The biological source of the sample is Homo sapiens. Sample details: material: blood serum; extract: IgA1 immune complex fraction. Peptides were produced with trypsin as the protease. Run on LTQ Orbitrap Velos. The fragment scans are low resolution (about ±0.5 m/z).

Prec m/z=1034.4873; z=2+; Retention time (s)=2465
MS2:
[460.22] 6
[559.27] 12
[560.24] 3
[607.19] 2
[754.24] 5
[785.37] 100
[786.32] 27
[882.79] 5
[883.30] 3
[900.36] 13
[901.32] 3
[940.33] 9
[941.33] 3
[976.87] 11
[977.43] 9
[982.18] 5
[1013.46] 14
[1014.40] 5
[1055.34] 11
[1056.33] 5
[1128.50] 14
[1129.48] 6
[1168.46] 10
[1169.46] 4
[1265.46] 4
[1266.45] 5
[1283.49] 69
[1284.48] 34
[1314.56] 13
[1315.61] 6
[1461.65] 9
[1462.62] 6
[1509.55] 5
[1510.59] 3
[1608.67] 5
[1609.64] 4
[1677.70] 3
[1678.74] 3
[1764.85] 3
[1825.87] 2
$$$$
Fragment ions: 559.27 = y5, 560.24 = y5 isotope, 607.19 = b5, 754.24 = b6, 785.37 = y7, 786.32 = y7 isotope, 883.30 = y8-NH3, 900.36 = y8, 901.32 = y8 isotope, 940.33 = b7, 941.33 = b7 isotope, 976.87 = y16 2+, 1013.46 = y9, 1014.40 = y9 isotope, 1055.34 = b8, 1056.33 = b8 isotope, 1128.50 = y10, 1129.48 = y10 isotope, 1168.46 = b9, 1169.46 = b9 isotope, 1265.46 = b10-H2O, 1266.45 = b10-NH3, 1283.49 = b10, 1284.48 = b10 isotope, 1314.56 = y11, 1315.61 = y11 isotope, 1461.65 = y12, 1462.62 = y12 isotope, 1509.55 = b12, 1510.59 = b12 isotope, 1608.67 = b13, 1609.64 = b13 isotope, 1677.70 = y14, 1678.74 = y14 isotope, 1764.85 = b14
Leading candidate: DKFSEFWDLDPEVRPTS
Estimated confidence: secure
Modifications: none
Monoisotopic mass: 2066.9585 Da
Explained intensity: 94%
Backbone bonds with an ion: 11 of 16
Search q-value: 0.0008
From protein: Apolipoprotein C-III (APOC3, P02656)
Residues: 79-95
Species: Homo sapiens